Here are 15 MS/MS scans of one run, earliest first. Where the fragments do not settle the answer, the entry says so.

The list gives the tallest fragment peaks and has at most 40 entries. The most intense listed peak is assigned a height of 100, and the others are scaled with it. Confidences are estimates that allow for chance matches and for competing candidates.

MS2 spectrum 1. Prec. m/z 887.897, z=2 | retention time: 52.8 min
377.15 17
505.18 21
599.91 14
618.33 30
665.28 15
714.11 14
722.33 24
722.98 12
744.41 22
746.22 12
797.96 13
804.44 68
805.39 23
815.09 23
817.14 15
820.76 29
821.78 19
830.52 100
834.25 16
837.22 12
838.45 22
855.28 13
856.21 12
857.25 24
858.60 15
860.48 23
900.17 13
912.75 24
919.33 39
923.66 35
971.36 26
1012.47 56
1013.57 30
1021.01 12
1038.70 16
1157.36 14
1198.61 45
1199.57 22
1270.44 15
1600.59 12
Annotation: y3 +SDR 377.15 | y4 +K 505.18 | y5 +L 618.33 | y6 +W 804.44 | y8 +HA 1012.47 | y10 +GE 1198.61 | y10²⁺ 599.91 | y11²⁺ +M 665.28 | y12²⁺ +N 722.33 | y14²⁺ +SE 830.52 | b8 900.17 | b9 +A 971.36 | b10 +W 1157.36 | b11 +L 1270.44 | b14 +KSD 1600.59 | b7-NH3 746.22 | y6 iso1 805.39 | y8 iso1 1013.57 | y10 iso1 1199.57
Top hit: DSENMGEHAWLKSDR - secure
Elemental formula: C73H111N23O27S

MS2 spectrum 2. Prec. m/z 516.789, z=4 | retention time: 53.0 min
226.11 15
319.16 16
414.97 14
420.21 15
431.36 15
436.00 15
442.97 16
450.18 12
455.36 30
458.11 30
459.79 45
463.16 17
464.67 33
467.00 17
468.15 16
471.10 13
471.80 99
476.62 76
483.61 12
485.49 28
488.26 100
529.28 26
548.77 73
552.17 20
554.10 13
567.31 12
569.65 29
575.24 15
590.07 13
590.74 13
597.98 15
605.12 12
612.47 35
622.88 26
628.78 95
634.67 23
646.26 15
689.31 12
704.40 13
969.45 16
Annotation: y2 +HY 319.16 | y4 +PI 529.28 | y9²⁺ 548.77 | y10²⁺ +L 605.12 | y14³⁺ 569.65 | y15³⁺ +K 612.47 | b8 969.45 | b8²⁺ 485.49 | b10²⁺ +PK 597.98 | b12²⁺ +NV 704.40 | b16³⁺ 628.78
Top hit: DDKNRNLLPKNVKPIHY - secure
Elemental formula: C92H150N28O26

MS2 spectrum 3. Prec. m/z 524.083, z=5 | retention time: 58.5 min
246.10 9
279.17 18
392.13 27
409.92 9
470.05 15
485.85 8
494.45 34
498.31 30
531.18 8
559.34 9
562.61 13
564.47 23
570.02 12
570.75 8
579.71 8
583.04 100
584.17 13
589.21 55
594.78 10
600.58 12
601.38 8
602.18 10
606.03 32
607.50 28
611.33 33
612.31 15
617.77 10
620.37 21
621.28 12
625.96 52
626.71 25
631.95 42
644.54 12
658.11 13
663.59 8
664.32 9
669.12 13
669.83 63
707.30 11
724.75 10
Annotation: y15³⁺ 589.21 | y16³⁺ +Q 631.95 | b4 498.31 | b5 +I 611.33 | b5 iso1 612.31
Top hit: MRPIILQGHERPLTQIKYNHDG - probable
Elemental formula: C115H186N36O32S

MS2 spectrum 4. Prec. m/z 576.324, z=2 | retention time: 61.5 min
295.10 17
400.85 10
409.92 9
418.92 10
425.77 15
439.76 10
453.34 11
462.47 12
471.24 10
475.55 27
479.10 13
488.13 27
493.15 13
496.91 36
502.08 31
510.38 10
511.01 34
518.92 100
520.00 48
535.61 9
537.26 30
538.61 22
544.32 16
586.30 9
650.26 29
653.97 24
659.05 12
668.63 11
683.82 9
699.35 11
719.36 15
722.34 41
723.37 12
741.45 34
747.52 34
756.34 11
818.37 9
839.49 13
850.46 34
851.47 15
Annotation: y2 +YI 295.10 | y4 +GT 453.34 | y6 +RL 722.34 | y7 +K 850.46 | y7²⁺ 425.77 | y8²⁺ +V 475.55 | y9²⁺ +S 518.92 | b5 586.30 | b6 +L 699.35 | b7 +G 756.34 | b9²⁺ +TY 511.01 | b8-H2O 839.49 | y6 iso1 723.37 | y7 iso1 851.47
Top hit: DSVKRLGTYI - secure
Elemental formula: C51H86N14O16

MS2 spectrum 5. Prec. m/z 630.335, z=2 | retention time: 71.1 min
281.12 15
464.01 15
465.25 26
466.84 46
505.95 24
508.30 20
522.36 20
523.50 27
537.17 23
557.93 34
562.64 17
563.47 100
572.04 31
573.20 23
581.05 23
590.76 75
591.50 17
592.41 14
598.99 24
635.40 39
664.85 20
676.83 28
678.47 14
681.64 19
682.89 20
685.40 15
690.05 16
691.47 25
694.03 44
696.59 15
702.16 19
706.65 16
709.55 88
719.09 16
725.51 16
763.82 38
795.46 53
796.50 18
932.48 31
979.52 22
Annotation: y2 +YV 281.12 | y7 795.46 | y8 +H 932.48 | y8²⁺ 466.84 | y9²⁺ +L 523.50 | b4 465.25 | b5 +G 522.36 | b6 +I 635.40 | b9 +KSE 979.52 | b10²⁺ +Y 572.04 | y7 iso1 796.50
Top hit: DVLHGIKSEYV - secure
Elemental formula: C57H90N14O18

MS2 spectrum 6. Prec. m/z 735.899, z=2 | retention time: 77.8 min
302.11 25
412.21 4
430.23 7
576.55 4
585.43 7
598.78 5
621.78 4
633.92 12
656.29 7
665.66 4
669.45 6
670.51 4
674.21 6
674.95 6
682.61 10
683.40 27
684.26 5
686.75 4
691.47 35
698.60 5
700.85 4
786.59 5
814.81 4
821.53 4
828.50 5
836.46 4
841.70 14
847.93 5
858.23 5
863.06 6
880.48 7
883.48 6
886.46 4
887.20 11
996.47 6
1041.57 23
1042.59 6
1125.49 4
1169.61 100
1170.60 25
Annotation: y3 +PVS 302.11 | y4 +Q 430.23 | y7 +RSI 786.59 | y8 +T 887.20 | b7 841.70 | b9 +SI 1041.57 | b10 +Q 1169.61 | b11²⁺ +P 633.92 | b12²⁺ +V 683.40 | y4-H2O 412.21 | b9 iso1 1042.59 | b10 iso1 1170.60
Top hit: DIINQTRSIQPVS - secure
Elemental formula: C62H107N19O22

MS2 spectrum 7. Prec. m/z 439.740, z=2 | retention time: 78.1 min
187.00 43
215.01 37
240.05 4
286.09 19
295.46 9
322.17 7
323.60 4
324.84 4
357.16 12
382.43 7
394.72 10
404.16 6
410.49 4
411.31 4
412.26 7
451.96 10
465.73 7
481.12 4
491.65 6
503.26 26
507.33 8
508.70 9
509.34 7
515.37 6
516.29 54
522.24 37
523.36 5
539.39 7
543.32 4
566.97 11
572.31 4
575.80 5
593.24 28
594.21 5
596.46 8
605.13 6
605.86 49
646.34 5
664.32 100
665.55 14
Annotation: y4 522.24 | y5 +A 593.24 | y6 +A 664.32 | b2 +DV 215.01 | b3 +A 286.09 | b4 +A 357.16 | y6-H2O 646.34 | a2 187.00 | y4 iso1 523.36 | y5 iso1 594.21
Top hit: DVAASRFL - favoured

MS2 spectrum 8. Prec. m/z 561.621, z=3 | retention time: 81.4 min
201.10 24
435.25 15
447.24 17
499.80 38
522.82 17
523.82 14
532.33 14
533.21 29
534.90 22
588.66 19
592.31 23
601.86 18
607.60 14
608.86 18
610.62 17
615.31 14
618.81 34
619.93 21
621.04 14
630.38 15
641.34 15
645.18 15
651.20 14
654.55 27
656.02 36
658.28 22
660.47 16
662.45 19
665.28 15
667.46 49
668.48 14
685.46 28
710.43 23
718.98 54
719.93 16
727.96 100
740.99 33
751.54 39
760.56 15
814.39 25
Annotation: y5 667.46 | y6 +F 814.39 | y8²⁺ +PS 499.80 | y10²⁺ +SQ 607.60 | y12²⁺ +IK 727.96 | b6 685.46 | b8²⁺ +PS 435.25 | b10²⁺ +FW 601.86 | b13²⁺ +KGN 751.54 | a2 201.10 | y5 iso1 668.48
Top hit: DIIKSQPSFWKGNY - secure
Elemental formula: C79H115N19O22

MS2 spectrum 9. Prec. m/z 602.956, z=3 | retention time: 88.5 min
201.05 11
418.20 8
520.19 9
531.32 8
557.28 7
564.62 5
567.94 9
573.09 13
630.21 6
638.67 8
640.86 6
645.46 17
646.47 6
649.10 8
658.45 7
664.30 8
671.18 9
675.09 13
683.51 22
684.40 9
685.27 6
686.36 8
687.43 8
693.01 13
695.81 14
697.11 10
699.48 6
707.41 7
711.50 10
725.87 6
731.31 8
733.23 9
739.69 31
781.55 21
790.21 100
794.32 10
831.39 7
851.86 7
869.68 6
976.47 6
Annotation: y3 +VYH 418.20 | y4 +I 531.32 | y5 +N 645.46 | y6 +W 831.39 | y11²⁺ 683.51 | y12²⁺ +V 733.23 | y13²⁺ +N 790.21 | b9 976.47 | b11²⁺ +WN 638.67 | b12²⁺ +I 695.81 | y9-H2O²⁺ 557.28 | b6-H2O 658.45 | b12-H2O²⁺ 686.36 | a2 201.05 | y5 iso1 646.47
Top hit: DINVHPDGQWNIVYH - secure
Elemental formula: C82H115N23O24

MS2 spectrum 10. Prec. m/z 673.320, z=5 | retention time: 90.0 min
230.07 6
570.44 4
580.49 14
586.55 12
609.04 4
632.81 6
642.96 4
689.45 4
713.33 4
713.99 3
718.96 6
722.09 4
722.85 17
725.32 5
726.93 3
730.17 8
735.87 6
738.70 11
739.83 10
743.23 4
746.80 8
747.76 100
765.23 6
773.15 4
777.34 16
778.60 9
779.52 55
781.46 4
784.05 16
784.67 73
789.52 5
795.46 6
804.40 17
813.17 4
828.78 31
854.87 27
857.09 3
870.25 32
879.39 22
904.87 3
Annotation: y2 +PN 230.07 | y12²⁺ 718.96 | y13²⁺ +G 747.76 | y15²⁺ +TL 854.87 | y21³⁺ 784.67 | b15²⁺ 828.78 | b16²⁺ +T 879.39 | b16³⁺ 586.55 | b16-H2O²⁺ 870.25
Top hit: DDTNSARNHFITALVTLGEGNHNYHHAFPN - probable
Elemental formula: C146H212N46O47

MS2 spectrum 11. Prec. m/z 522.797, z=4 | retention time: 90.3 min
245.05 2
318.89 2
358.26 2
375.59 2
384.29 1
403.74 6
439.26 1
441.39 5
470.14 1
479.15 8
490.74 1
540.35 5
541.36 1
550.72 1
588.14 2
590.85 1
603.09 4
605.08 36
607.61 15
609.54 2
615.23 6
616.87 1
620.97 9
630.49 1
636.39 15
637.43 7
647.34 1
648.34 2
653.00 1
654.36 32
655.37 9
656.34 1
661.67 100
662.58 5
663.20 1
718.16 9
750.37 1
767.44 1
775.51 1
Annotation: y5 654.36 | y16³⁺ 620.97 | b11²⁺ 605.08 | b11³⁺ 403.74 | b12²⁺ +L 661.67 | b13²⁺ +L 718.16 | b13³⁺ 479.15 | y5-H2O or b17³⁺ 636.39 | y5 iso1 655.37
Top hit: DLNLRAGRLAQLLNTRTY - probable
Elemental formula: C90H154N30O27

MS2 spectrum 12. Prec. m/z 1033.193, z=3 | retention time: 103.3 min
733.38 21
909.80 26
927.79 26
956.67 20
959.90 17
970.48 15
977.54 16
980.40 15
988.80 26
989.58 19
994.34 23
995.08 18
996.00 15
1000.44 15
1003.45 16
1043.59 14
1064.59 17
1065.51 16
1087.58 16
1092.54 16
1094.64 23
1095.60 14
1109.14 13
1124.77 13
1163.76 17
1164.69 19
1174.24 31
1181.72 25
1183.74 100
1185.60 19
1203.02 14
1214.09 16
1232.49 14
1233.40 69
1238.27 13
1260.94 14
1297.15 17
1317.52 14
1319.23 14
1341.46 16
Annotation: y9 1094.64 | y10 +S 1181.72 | b6 733.38 | b8 +YF 1043.59 | b15²⁺ 909.80 | b22²⁺ 1317.52 | y20-H2O²⁺ 1174.24 | y9 iso1 1095.60
Top hit: DDFQKVYFPAHIVEQVSPEKFKFEAV - probable
Elemental formula: C147H213N33O41

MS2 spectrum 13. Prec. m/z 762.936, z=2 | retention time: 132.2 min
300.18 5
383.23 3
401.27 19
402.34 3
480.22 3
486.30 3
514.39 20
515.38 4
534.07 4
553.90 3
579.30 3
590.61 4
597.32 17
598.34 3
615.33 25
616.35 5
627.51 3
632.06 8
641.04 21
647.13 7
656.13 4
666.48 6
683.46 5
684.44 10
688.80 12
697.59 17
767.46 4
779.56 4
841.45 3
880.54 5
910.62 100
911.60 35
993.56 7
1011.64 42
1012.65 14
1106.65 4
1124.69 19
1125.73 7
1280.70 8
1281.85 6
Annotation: y4 514.39 | y5 +L 627.51 | y6 +G 684.44 | y8 +PE 910.62 | y9 +T 1011.64 | y10 +L 1124.69 | y12²⁺ +GE 656.13 | b6 615.33 | b8 +PE 841.45 | b12 1280.70 | b12²⁺ 641.04 | b13²⁺ +I 697.59 | y6-H2O 666.48 | y10-H2O²⁺ 553.90 | b6-H2O 597.32 | b9-H2O 880.54 | b12-H2O²⁺ 632.06 | a5 486.30 | y3 or b4 401.27 | y4 iso1 515.38 | b6 iso1 616.35 | y8 iso1 911.60 | y9 iso1 1012.65 | y10 iso1 1125.73 | b12 iso1 1281.85
Top hit: DVGELTPEGLLRII - secure
Elemental formula: C68H117N17O22

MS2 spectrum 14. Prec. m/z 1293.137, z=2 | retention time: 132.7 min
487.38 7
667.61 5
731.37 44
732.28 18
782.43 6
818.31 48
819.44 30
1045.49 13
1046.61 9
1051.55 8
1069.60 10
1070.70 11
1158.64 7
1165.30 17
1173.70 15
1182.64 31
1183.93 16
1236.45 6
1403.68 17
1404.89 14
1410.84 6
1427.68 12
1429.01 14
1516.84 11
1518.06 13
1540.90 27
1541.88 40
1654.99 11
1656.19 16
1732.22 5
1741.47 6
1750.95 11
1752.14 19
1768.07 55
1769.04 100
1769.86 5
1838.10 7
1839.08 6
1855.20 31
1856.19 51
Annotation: y4 487.38 | y6 +PF 731.37 | y7 +S 818.31 | y9 +NI 1045.49 | y10 +L 1158.64 | y12 +NM 1403.68 | y13 +L 1516.84 | b11 1069.60 | b12 +L 1182.64 | b14 +NM 1427.68 | b15 +L 1540.90 | b16 +N 1654.99 | b17 +I 1768.07 | b18 +S 1855.20 | b11-H2O 1051.55 | b14-NH3 1410.84 | b17-NH3 1750.95 | b18-NH3 1838.10 | y6 iso1 732.28 | y7 iso1 819.44 | y9 iso1 1046.61 | b18-NH3 iso1 1839.08
Top hit: DAKVGPSEATLLNMLNISPFTYGM[Oxidation] - probable
Elemental formula: C114H181N27O37S2

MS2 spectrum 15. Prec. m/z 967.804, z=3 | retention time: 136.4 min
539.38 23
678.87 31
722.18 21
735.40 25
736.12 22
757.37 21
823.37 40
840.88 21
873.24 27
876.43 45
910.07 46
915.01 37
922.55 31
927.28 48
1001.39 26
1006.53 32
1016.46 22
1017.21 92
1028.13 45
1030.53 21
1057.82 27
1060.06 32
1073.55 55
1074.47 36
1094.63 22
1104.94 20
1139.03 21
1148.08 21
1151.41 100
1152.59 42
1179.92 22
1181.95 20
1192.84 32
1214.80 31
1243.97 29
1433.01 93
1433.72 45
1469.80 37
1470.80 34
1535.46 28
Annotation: y4 539.38 | y9 1094.63 | y10 +G 1151.41 | y13 +PLA 1433.01 | b7 757.37 | b11 1243.97 | b13 +LL 1469.80 | b13²⁺ 735.40 | b15²⁺ +PL 840.88 | b16²⁺ +A 876.43 | b21²⁺ 1139.03 | y10 iso1 1152.59 | b13 iso1 1470.80
Top hit: DEEGINVLPYLLLPLAGPEELSEEDM[Oxidation] - uncertain

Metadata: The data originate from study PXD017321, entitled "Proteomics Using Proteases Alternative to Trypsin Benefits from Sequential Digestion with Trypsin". The sample derives from Schizosaccharomyces pombe OY26. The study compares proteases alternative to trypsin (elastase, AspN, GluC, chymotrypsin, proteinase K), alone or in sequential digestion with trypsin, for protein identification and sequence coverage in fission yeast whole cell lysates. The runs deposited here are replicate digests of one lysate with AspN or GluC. Sample details: strain: oy26; material: whole cell lysate; extract: in-gel digest with AspN. The protein sample was treated with Asp-N for digestion. Setup: LTQ Orbitrap Elite, CID. Fragment masses are of low resolution, good to about 0.5 m/z.